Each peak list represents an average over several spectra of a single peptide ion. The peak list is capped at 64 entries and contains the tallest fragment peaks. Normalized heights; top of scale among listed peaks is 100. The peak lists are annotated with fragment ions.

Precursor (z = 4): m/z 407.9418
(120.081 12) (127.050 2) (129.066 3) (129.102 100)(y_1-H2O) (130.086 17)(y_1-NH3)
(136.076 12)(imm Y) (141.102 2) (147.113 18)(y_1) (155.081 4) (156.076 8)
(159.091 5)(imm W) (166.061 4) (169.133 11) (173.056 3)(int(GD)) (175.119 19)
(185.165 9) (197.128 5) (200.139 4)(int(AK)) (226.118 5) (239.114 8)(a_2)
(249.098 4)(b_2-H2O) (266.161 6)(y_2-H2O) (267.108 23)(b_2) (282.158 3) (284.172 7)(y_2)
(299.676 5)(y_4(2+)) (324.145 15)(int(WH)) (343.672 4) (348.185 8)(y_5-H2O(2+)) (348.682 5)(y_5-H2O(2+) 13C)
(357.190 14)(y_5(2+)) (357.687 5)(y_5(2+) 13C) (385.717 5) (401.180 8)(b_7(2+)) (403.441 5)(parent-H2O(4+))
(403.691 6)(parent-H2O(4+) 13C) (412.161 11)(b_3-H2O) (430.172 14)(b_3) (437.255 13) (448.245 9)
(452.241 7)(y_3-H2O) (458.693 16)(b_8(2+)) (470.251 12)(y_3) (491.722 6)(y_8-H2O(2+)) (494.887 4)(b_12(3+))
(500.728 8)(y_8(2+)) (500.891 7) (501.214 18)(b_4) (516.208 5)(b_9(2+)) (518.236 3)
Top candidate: HEYAKGDDDKWHK
Match probability: 99%
Mods: none; Theoretical neutral mass: 1627.7379 Da; Intensity explained: 75%; Residues whose order the peaks leave open: H1-E2, G6-D7

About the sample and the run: Derived from Escherichia coli. Fragmentation used: HCD.